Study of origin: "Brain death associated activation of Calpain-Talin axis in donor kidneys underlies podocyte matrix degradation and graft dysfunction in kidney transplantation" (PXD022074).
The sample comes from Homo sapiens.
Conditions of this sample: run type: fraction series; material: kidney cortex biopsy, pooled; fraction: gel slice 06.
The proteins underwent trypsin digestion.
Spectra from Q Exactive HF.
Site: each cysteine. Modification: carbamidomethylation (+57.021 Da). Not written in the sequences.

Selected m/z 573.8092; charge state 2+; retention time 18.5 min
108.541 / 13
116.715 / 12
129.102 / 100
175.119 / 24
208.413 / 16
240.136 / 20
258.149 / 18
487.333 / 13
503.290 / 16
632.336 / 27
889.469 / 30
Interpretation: KEEKEAVSAR 90%
Modifications: none | Elemental formula: C47H83N15O18 | Calculated monoisotopic mass: 1145.6041 Da | Precursor mass error: -0.2 ppm | Explained intensity: 47% | Source protein: Cingulin-like protein 1 (CGNL1, Q0VF96) | Position in protein: 885-894 | Order not fixed by the main ion series: K1-E2, E3-K4, A6-A9
Assigned peaks:
y1 175.119
b2-H2O 240.136
b2 258.149
y5 503.290
y6 632.336
y8 889.469